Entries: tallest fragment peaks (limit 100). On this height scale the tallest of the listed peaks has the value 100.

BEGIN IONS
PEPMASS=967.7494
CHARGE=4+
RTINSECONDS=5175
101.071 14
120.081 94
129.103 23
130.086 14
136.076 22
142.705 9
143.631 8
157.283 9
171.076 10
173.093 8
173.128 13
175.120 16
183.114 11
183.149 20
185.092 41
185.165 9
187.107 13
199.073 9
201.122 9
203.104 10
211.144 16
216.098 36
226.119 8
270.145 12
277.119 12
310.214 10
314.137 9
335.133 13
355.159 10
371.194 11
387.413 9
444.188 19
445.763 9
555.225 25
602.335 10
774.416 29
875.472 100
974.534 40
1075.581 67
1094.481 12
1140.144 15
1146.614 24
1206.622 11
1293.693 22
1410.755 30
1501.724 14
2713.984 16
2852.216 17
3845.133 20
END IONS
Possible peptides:
1) VSTTTSQTNEPLVVFELDKEGADIFATVTTANQGKR [0.90]
Elemental formula: C167H271N45O60
Calculated monoisotopic mass: 3866.9538 Da
Bond coverage: 9 of 35
Residues whose order the peaks leave open: V1-S2, T3-I24, T30-A31, N32-K35
Marked peaks:
875.472  y8
120.081  imm. F
1075.581  y10
185.092  internal TT-H2O
974.534  y9
216.098  internal SQ
774.416  y7
1146.614  y11
1293.693  y12
183.149  internal PL-CO
175.120  y1
211.144  internal PL
101.071  imm. Q
187.107  b2
173.128  internal TV-CO
270.145  b3-H2O
277.119  internal FE
371.194  b4-H2O
183.114  internal TV-H2O
310.214  internal PLV
602.335  y5
203.104  internal TT
201.122  internal TV
173.093  internal AT

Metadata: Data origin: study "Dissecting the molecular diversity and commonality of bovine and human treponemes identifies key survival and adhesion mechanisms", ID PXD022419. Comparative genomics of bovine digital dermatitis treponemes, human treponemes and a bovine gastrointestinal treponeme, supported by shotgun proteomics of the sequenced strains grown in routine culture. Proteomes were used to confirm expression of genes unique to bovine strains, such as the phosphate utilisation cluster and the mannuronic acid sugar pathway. Sample conditions: material: cell pellet. The proteins underwent trypsin digestion. Measured on Q Exactive.